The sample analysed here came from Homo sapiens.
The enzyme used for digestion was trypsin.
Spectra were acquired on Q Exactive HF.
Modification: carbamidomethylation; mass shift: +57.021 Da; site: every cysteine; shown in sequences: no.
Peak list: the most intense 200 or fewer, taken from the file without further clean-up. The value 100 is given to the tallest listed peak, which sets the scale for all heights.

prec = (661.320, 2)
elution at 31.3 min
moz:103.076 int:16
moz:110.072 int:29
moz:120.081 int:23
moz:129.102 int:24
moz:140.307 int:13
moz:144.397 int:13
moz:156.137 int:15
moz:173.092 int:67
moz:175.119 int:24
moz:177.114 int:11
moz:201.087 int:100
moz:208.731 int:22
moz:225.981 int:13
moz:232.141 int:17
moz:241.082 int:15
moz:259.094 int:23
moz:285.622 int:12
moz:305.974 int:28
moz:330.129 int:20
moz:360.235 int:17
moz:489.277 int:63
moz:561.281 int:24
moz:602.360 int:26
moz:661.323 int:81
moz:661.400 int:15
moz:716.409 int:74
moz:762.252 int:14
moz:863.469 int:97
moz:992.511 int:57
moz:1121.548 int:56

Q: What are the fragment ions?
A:
175.119,y1 +R
232.141,y2 +G
360.235,y3 +K
489.277,y4 +E
602.360,y5 +I
716.409,y6 +N
863.469,y7 +F
992.511,y8 +E
1121.548,y9 +E
561.281,y9++
201.087,b2 +AE
330.129,b3 +E
173.092,a2
661.323,p++
241.082,internal EE-H2O
259.094,internal EE
120.081,immonium F

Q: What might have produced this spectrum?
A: AEEEFNIEKGR, probability 0.99

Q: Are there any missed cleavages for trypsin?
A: It contains 1, located after K9.

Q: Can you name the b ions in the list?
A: b2 and b3.

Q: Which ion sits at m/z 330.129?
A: Ion b3 is the peak at m/z 330.129: the first 3 residues (AEE), charge 1+.